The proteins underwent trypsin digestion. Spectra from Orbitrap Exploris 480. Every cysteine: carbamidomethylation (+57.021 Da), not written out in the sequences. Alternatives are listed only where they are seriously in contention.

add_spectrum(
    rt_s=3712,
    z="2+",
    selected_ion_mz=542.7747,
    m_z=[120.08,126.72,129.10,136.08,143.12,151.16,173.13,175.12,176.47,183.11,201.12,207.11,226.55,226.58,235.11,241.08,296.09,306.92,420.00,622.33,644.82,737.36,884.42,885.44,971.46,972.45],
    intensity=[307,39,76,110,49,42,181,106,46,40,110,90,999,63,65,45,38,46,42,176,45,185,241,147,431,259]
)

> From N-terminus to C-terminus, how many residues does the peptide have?
9 amino acid residues.

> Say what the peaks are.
[(120.08, "immonium F"), (173.13, "a2"), (175.12, "y1"), (183.11, "b2-H2O"), (201.12, "b2"), (207.11, "SF-CO internal"), (235.11, "SF internal"), (622.33, "y5"), (737.36, "y6"), (884.42, "y7"), (971.46, "y8")]

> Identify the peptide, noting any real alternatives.
ISFDNSVFR
Reliability: 0.99

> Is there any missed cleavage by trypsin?
Missed sites: 0.

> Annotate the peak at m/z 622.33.
The signal at m/z 622.33 corresponds to y5, namely the last 5 residues (NSVFR), charge 1+.